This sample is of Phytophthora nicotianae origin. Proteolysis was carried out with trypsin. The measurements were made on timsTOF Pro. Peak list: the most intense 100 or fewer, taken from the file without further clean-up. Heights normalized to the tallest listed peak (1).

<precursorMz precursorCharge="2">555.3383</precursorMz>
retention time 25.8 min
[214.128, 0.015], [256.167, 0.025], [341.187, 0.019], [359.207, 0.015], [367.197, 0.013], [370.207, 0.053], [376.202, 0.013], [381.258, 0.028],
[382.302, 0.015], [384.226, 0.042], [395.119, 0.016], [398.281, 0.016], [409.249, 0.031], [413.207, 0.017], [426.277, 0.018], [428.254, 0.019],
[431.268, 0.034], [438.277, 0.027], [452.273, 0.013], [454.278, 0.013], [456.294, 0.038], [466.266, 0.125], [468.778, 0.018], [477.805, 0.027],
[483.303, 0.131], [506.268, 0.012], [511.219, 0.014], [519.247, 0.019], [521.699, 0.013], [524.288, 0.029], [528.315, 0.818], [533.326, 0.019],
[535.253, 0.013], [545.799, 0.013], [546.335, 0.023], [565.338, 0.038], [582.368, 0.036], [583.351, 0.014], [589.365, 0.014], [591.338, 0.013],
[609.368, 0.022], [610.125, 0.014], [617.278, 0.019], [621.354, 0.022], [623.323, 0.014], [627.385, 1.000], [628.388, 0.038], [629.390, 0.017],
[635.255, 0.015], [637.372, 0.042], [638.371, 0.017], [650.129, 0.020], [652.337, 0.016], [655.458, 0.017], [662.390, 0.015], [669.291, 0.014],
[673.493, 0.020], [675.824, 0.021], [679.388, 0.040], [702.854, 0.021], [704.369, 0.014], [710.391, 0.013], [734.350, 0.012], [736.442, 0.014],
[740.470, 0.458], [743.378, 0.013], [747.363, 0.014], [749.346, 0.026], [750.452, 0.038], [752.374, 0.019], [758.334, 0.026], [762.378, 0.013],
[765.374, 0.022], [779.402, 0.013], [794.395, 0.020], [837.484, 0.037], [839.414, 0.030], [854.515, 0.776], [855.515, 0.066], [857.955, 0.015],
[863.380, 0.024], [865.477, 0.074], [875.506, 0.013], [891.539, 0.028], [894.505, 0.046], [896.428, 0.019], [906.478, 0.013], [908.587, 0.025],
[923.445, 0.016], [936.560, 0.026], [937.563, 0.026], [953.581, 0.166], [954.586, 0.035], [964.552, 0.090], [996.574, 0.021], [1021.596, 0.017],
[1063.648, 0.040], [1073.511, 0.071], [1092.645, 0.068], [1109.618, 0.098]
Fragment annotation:
431.268 y(5)
528.315 y(6)
627.385 y(7)
740.470 y(8)
854.515 y(9)
953.581 y(10)
256.167 b(3)
370.207 b(4)
483.303 b(5)
582.368 b(6)
736.442 b(8)
837.484 y(9)-NH3
936.560 y(10)-NH3
468.778 y(10)-NH3²⁺
466.266 b(5)-NH3
565.338 b(6)-NH3
662.390 b(7)-NH3
875.506 b(10)-NH3
546.335 prec-H2O²⁺
628.388 y(7) 13C
629.390 y(7) 13C2
855.515 y(9) 13C
937.563 y(10)-NH3 13C
954.586 y(10) 13C
Ranked matches:
- GVVNIVPGVGAK, probability 0.99
Calculated mass: 1108.6604 Da
Share of listed intensity explained: 68%
Measured neutral mass: 1108.662 Da